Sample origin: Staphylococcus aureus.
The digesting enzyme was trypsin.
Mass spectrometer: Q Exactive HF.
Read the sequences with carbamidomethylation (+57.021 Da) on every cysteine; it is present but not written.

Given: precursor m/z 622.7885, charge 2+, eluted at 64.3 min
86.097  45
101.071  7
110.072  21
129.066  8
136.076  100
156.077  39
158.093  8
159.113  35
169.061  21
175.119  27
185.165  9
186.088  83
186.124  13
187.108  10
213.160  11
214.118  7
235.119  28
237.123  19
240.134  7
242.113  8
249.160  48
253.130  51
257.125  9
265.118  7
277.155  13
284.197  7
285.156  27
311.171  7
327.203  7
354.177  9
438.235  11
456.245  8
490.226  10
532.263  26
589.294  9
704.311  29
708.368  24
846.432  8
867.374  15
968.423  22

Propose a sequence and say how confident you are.
#1 LYTYGDNWGR (99%)

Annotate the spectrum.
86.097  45 immonium L/I
101.071  7 n/a
110.072  21 n/a
129.066  8 n/a
136.076  100 immonium Y
156.077  39 n/a
158.093  8 y1-NH3
159.113  35 n/a
169.061  21 n/a
175.119  27 y1
185.165  9 n/a
186.088  83 n/a
186.124  13 n/a
187.108  10 n/a
213.160  11 n/a
214.118  7 n/a
235.119  28 n/a
237.123  19 n/a
240.134  7 n/a
242.113  8 n/a
249.160  48 a2
253.130  51 n/a
257.125  9 n/a
265.118  7 n/a
277.155  13 b2
284.197  7 n/a
285.156  27 n/a
311.171  7 n/a
327.203  7 n/a
354.177  9 n/a
438.235  11 n/a
456.245  8 n/a
490.226  10 n/a
532.263  26 y4
589.294  9 n/a
704.311  29 y6
708.368  24 n/a
846.432  8 n/a
867.374  15 y7
968.423  22 y8
Probable second peptide in the scan: SVLGDHVNQAGSLVEADR, charge 3, m/z 622.98; its peaks: 187.108 b2, 490.226 y4, 589.294 y5, 708.368 b7, 846.432 y8